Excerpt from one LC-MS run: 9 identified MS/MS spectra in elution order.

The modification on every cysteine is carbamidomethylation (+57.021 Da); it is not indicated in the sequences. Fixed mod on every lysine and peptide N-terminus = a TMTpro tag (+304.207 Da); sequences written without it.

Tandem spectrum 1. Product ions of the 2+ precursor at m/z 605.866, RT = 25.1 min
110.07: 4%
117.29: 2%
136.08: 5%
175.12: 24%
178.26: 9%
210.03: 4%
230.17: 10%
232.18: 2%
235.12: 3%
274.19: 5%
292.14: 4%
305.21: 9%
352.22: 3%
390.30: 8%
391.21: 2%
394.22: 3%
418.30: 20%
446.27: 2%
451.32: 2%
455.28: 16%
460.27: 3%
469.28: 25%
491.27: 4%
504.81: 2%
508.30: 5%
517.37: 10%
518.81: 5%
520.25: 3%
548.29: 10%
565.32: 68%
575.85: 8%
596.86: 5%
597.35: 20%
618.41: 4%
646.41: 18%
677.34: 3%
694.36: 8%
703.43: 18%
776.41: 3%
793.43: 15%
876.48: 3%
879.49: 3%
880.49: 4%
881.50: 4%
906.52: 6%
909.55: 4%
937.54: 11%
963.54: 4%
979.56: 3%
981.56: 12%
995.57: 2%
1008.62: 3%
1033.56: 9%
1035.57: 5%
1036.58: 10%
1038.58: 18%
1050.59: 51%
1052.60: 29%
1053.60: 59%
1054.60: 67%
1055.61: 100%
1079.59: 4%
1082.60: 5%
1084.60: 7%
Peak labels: y5 = 565.32; b6++ = 469.28; y1 = 175.12; precursor-NH3++ = 597.35; b1 = 418.30; b4 = 703.43; b3 = 646.41; y7 = 793.43; b6 = 937.54; y5-NH3 = 548.29; b2 = 517.37; intact tag = 305.21; a1 = 390.30; y6 = 694.36; y4 = 508.30; b7++ = 518.81; precursor-H2O++ = 596.86; y2 = 274.19; y4-NH3 = 491.27; a6 = 909.55; immonium H = 110.07; internal GPH = 292.14; a3 = 618.41; y3-NH3 = 394.22; y7-NH3 = 776.41; b6-H2O++ = 460.27; y6-NH3 = 677.34; internal GPHV = 391.21
Peptide call: LVEGPHVR
Chance of being right: 99%
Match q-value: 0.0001

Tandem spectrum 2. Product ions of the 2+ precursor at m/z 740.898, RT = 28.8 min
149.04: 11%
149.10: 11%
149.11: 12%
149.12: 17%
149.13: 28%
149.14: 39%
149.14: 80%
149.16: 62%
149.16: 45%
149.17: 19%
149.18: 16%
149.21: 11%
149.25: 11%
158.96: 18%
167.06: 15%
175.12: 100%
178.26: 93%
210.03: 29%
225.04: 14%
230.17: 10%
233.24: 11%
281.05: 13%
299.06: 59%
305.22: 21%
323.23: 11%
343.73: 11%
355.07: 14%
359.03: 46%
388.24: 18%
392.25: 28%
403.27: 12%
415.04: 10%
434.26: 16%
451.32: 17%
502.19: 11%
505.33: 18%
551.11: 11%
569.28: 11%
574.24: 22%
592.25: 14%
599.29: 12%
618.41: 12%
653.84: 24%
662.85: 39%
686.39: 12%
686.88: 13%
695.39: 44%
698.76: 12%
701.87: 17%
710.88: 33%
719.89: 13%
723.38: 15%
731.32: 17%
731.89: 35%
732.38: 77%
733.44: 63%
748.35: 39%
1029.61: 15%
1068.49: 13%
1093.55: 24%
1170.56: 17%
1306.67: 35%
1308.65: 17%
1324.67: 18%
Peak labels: y1 = 175.12; precursor-NH3++ = 732.38; b4 = 733.44; y6 = 748.35; precursor-H2O++ = 731.89; b9 = 1306.67; b1 = 392.25; b9++ = 653.84; b7 = 1093.55; intact tag = 305.22; y3 = 388.24; b2 = 505.33; y6-NH3 = 731.32; b3 = 618.41
Peptide call: SLLDACEGRR
Chance of being right: 98%
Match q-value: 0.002

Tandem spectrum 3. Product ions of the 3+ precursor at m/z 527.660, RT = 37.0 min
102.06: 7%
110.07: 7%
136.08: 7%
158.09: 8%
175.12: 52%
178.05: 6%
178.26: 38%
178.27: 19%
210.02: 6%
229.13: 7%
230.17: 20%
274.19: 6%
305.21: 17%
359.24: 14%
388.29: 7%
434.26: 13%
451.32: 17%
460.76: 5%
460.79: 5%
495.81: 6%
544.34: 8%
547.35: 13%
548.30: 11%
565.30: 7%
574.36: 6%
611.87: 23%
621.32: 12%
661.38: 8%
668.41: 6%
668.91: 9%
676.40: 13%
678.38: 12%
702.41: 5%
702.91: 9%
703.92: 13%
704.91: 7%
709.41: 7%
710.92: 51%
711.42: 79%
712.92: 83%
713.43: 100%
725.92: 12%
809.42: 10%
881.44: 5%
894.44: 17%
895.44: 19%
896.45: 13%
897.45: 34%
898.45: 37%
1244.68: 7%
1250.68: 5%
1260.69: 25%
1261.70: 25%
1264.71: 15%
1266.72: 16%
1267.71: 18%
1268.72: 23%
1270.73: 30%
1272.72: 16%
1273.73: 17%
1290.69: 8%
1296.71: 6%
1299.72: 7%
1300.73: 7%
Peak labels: y1 = 175.12; b5++ = 611.87; intact tag = 305.21; y3 = 359.24; b7++ = 703.92; b1 = 434.26; b4++ = 547.35; b2 = 548.30; b6++ isotope = 668.91; y1-NH3 = 158.09; b3 = 661.38; y2-NH3 = 229.13; immonium E = 102.06; y7++ = 574.36; b6++ = 668.41; y5++ = 460.79
Peptide call: ENLKEIAR
Chance of being right: 99%
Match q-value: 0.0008

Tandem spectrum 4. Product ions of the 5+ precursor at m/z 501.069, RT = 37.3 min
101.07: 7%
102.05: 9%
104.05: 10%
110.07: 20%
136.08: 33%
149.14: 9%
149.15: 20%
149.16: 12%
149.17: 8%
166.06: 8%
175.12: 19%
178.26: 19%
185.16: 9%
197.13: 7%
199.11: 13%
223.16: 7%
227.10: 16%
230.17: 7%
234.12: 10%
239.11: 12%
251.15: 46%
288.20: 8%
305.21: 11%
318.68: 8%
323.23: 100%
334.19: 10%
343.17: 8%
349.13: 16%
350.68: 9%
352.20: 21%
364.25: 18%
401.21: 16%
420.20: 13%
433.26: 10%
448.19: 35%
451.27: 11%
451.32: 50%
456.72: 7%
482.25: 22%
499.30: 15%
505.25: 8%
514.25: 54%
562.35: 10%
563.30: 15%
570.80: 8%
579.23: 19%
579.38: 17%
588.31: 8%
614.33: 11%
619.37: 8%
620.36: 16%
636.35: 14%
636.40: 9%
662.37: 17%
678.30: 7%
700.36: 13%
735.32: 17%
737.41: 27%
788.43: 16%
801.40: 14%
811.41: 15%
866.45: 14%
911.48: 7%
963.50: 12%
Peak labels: y8++ = 514.25; immonium Y = 136.08; y6-CH4SO = 737.41; y8-CH4SO++ = 482.25; immonium H = 110.07; y1 = 175.12; y6++ = 401.21; y4-CH4SO = 499.30; y4 = 563.30; y7-CH4SO = 866.45; y6 = 801.40; y5 = 700.36; y8-CH4SO = 963.50; intact tag = 305.21; y5+++ = 234.12; immonium M = 104.05; immonium E = 102.05; y5++ = 350.68; y8-H2O++ = 505.25; y2 = 288.20; y8+++ = 343.17; y9++ = 570.80; y5-CH4SO++ = 318.68; immonium Q = 101.07; y7-H2O++ = 456.72
Peptide call: LHTVYQSVELPETHQM(+15.99)LR
Chance of being right: 90%
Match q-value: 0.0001

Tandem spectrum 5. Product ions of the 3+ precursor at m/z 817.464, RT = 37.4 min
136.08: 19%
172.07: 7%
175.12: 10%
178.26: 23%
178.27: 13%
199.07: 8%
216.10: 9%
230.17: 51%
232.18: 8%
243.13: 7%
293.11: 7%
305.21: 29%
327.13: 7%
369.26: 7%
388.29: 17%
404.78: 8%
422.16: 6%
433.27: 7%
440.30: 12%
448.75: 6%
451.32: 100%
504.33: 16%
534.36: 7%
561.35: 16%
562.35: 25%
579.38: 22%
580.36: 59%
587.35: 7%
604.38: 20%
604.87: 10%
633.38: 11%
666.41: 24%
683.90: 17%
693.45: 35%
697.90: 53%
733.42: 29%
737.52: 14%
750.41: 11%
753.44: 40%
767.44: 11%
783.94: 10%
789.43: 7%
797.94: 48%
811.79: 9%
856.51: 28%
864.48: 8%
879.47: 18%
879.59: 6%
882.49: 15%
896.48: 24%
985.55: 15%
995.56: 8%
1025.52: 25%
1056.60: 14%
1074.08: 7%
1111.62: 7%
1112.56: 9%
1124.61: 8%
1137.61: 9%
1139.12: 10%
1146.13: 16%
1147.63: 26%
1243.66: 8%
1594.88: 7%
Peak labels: y1 = 451.32; y2 = 580.36; b8++ = 697.90; b10++ = 797.94; y3 = 693.45; b9++ = 733.42; intact tag = 305.21; y4 = 856.51; y2-H2O = 562.35; immonium Y = 136.08; b11++ = 879.47; b5++ = 561.35; b4++ = 504.33; y5 = 985.55; y6 = 1056.60; b1 = 737.52; b3++ = 440.30; b7++ = 633.38; b6++ = 604.87; precursor-NH3+++ = 811.79; b2++ = 404.78; b10 = 1594.88; internal EY = 293.11; b1++ = 369.26; b10-NH3++ = 789.43; internal IE = 243.13; b3 = 879.59
Peptide call: KAAQNSGEAEYIEK
Chance of being right: 99%
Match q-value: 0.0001

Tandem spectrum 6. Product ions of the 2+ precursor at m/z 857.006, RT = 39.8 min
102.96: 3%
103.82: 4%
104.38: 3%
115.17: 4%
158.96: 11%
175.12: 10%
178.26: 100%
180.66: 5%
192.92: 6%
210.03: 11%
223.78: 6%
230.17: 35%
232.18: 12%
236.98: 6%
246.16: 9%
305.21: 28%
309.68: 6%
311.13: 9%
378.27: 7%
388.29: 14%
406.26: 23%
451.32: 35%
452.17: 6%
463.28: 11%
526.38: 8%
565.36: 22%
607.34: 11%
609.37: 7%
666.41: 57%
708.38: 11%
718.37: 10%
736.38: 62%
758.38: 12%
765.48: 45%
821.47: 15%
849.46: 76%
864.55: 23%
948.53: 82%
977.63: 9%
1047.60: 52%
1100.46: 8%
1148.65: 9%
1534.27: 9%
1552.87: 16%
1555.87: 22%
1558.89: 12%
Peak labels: b7 = 948.53; b6 = 849.46; b5 = 736.38; y3 = 666.41; b8 = 1047.60; y4 = 765.48; y1 = 451.32; intact tag = 305.21; b1 = 406.26; y5 = 864.55; y2 = 565.36; a6 = 821.47; b4 = 607.34; b2 = 463.28; a5 = 708.38; b5-H2O = 718.37; b9 = 1148.65; y6 = 977.63; a1 = 378.27
Peptide call: TGGSEIVVTNK
Chance of being right: 99%
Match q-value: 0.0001

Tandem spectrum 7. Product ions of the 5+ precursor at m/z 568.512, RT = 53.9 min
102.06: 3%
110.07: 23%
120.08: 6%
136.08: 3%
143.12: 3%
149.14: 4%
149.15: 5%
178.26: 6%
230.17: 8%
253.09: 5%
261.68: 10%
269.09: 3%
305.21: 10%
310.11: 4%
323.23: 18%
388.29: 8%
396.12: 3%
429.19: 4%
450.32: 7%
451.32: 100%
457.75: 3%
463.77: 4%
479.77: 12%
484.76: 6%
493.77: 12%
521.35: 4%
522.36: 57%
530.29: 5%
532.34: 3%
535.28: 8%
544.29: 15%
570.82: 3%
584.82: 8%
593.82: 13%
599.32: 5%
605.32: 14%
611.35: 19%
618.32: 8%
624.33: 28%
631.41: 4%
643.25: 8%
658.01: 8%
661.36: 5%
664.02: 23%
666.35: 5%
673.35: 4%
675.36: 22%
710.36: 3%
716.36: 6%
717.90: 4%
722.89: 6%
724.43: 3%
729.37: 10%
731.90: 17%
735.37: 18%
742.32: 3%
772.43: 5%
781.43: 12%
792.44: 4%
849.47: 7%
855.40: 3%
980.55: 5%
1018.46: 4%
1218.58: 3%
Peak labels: y1 = 451.32; y2 = 522.36; b15+++ = 624.33; immonium H = 110.07; b10++ = 675.36; b18+++ = 735.37; b11++ = 731.90; b8++ = 544.29; b14+++ = 605.32; b9++ = 593.82; b7++ = 493.77; b12++ = 781.43; y2++ = 261.68; intact tag = 305.21; b8-H2O++ = 535.28; b9-H2O++ = 584.82; b6 = 849.47; b11-H2O++ = 722.89; immonium F = 120.08; b17+++ = 716.36; b7-H2O++ = 484.76; internal HD = 253.09; b10-H2O++ = 666.35; b12-H2O++ = 772.43; b16+++ = 673.35; internal HDG = 310.11; b5 = 792.44; immonium E = 102.06; immonium Y = 136.08; y8++ = 570.82
Peptide call: TGISEGHTVYIVHDGFEGLAK
Chance of being right: 99%
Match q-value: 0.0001

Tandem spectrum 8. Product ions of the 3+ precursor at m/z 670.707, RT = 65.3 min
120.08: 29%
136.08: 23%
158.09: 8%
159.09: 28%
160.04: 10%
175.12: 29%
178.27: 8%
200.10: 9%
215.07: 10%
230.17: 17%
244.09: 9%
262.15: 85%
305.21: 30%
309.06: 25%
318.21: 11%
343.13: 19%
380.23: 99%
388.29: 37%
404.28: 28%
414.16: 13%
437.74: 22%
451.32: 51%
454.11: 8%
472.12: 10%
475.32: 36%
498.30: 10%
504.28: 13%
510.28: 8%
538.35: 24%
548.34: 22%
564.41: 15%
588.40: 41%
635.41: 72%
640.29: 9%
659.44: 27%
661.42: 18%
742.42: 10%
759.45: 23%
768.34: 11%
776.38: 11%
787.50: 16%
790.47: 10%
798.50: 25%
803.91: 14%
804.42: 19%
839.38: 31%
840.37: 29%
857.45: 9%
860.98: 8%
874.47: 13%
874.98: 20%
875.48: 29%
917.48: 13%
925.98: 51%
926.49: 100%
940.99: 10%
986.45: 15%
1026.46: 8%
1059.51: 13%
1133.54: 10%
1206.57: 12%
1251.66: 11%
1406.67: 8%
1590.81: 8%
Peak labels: y6++ = 380.23; y2 = 262.15; b3 = 588.40; b2 = 475.32; intact tag = 305.21; b13++ isotope = 875.48; immonium F = 120.08; y1 = 175.12; b1 = 404.28; b4 = 659.44; y6 = 759.45; y7++ = 437.74; b13++ = 874.98; y14++ isotope = 804.42; b5 = 787.50; y14++ = 803.91; y7 = 874.47; y4 = 504.28; y9-NH3 = 1059.51; y10-NH3 = 1206.57; b9 = 1251.66; y6-NH3 = 742.42; internal VRLE = 498.30; y7-NH3 = 857.45; y1-NH3 = 158.09
Peptide call: VAIAQFSDDVRLESR
Chance of being right: 99%
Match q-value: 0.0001

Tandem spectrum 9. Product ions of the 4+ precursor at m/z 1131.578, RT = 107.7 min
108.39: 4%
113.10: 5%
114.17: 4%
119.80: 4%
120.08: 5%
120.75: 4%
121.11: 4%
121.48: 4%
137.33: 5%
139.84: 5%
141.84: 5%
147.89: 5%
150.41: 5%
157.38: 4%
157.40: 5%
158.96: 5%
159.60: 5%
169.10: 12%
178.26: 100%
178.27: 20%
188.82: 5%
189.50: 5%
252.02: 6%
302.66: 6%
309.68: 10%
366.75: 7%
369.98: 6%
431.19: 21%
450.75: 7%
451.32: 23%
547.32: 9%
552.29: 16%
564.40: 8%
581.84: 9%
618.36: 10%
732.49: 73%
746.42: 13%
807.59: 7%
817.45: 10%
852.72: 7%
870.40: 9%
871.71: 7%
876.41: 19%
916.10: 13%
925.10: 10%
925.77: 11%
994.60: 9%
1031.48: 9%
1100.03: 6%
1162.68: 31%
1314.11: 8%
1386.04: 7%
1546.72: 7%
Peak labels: y4 = 732.49; y8 = 1162.68; y1 = 451.32; internal PAFD = 431.19; b5 = 746.42; b4 = 618.36; b6 = 817.45; b24+++ = 925.10; b3 = 547.32; y8++ = 581.84; y6 = 994.60; y2 = 564.40; y4++ = 366.75; immonium F = 120.08
Peptide call: GGQAQATQGYLEDEHAGAHAEEAFFNTILPAFDPALK
Chance of being right: 90%
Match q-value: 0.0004

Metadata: Source species: Mus musculus. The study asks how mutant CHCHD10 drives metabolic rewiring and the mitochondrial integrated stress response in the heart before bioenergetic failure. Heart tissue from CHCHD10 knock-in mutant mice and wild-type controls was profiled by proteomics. Experimental condition: material: heart. Digest: trypsin. The instrument was Orbitrap Fusion Lumos, and the fragmentation method was HCD.